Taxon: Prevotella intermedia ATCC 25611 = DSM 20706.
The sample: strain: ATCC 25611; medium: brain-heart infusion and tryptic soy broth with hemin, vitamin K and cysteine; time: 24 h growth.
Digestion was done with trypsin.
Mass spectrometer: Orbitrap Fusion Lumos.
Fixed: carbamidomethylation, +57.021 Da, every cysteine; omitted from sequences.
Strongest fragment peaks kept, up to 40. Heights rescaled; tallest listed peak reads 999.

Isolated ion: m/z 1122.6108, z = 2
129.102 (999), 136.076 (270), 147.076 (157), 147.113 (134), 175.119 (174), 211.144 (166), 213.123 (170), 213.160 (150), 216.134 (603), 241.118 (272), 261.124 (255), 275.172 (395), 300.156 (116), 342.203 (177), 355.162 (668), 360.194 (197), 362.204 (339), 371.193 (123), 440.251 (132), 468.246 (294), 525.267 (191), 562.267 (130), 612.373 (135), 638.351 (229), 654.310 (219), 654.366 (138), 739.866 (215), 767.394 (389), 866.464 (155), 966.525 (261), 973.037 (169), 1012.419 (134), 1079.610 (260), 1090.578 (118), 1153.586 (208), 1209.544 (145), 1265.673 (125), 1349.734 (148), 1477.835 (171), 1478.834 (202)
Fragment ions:
147.076: y1+ +Q
275.172: y2+ +K
362.204: y3+ +S
525.267: y4+ +Y
638.351: y5+ +L
866.464: y7+ +VE
1349.734: y11+
973.037: y16++
300.156: b3+ +ADI
654.310: b6+ +PE[Methyl]N
767.394: b7+ +I
1265.673: b11+
1477.835: b13+ +IV
342.203: internal IVE
355.162: internal PE[Methyl]N
371.193: internal E[Methyl]NI
468.246: internal IPE[Methyl]N
136.076: Imm-Y
1478.834: b13+ isotope
Potential peptides: {"ADIPE[Methyl]NIKEQLIVELYSKQ": 0.85}
Formula: C101H166N24O33 | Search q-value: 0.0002 | Order not fixed by the main ion series: A1-I3, P4-N6, E9-L11